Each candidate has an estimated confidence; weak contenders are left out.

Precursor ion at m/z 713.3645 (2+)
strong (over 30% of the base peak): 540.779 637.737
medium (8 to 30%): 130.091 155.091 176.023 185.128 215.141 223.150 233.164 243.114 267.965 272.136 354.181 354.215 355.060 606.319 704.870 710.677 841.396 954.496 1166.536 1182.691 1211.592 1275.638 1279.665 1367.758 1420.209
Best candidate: TIQEIHEDAEIK, probable
Mods: none
Theoretical neutral mass: 1424.7147 Da
Precursor error: -0.2 ppm
Bond coverage: 4 of 11
Precursor neutral mass: 1424.714 Da
Residues whose order the peaks leave open: T1-I2, Q3-E4, H6-E10, I11-K12
Ions assigned: 215.141 is b2 | 841.396 is y7 | 954.496 is y8 | 1166.536 is b10 | 1211.592 is y10

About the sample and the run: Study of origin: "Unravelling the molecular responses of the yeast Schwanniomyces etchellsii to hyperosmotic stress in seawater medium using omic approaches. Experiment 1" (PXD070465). The digestion used trypsin. Instrument = TripleTOF 6600+.